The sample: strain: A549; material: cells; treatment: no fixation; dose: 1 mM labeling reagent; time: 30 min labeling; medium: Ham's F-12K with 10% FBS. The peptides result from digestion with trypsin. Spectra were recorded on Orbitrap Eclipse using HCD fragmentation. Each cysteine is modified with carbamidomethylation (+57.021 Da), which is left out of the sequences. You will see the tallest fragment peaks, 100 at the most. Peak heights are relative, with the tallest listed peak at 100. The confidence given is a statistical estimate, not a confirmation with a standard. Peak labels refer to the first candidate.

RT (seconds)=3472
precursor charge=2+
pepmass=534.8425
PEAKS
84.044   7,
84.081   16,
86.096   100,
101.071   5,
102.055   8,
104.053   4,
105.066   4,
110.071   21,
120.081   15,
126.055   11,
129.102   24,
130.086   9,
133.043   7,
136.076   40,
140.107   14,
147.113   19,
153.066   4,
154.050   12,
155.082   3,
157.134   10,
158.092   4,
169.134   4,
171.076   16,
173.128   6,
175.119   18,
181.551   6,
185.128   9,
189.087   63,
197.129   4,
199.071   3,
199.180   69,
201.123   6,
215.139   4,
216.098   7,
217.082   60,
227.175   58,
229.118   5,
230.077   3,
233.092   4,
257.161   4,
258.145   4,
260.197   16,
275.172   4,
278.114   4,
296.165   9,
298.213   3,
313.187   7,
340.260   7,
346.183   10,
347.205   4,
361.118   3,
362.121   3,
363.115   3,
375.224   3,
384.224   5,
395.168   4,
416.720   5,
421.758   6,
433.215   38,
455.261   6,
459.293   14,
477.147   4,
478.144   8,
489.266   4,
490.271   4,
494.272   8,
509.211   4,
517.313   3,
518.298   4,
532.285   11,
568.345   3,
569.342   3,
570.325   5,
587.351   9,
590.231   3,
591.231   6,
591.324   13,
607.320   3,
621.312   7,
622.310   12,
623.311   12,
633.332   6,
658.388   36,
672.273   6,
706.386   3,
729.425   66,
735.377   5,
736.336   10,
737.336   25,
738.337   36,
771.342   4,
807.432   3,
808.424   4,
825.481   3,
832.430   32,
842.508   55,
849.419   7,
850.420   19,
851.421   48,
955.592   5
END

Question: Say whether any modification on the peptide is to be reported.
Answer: Yes. What should be reported: propionylation on K7.

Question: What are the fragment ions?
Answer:
86.096 → imm L/I
199.180 → a2
729.425 → y6
227.175 → b2
842.508 → y7
658.388 → y5
129.102 → y1-H2O
147.113 → y1
84.081 → imm K-NH3
459.293 → y3
130.086 → y1-NH3
587.351 → y4
84.044 → imm Q-NH3
340.260 → b3
455.261 → int(AAQK[Propionyl])
421.758 → y7 2+
955.592 → y8
384.224 → int(AQK[Propionyl])
570.325 → y4-NH3
101.071 → imm Q
258.145 → y2-NH3
275.172 → y2
257.161 → y2-H2O
569.342 → y4-H2O
298.213 → int(LIA)
825.481 → y7-NH3

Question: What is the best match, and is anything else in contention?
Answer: LLIAAQK[Propionyl]QK
Assignment confidence: high

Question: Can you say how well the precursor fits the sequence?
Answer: +0.2 ppm, based on a calculated m/z of 534.8424.

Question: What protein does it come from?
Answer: Erlin-1 (ERLIN1, O75477, Homo sapiens), residues 195 to 203 (other genes whose proteins hold it: 1).

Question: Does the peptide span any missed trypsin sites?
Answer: Count: 0.